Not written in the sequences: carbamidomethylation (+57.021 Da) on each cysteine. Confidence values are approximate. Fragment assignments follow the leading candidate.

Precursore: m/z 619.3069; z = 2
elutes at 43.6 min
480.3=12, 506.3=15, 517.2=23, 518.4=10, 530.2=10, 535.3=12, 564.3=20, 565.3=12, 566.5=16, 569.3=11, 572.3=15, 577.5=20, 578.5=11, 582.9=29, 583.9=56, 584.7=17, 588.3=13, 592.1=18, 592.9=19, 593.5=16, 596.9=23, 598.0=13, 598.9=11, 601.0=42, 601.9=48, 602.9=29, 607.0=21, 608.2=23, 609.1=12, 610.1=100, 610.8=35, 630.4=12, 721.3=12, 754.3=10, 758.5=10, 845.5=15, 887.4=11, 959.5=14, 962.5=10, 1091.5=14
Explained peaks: {"y4+": 517.2, "y5+": 630.4, "y6+": 758.5, "y7+": 845.5, "y8+": 959.5, "b5+": 608.2, "b6+": 721.3, "b9+": 1091.5, "y8++ or b4+": 480.3, "precursor-H2O++": 610.1, "y4+ isotope": 518.4, "b5+ isotope": 609.1}
Possible peptides:
* DYNSQIEQLK: 0.99
Mods: none | Precursor mass error: +0.5 ppm

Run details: Digestion: trypsin. The spectra were recorded with CID fragmentation. Fragments were measured at unit resolution, so match them within 0.5 m/z.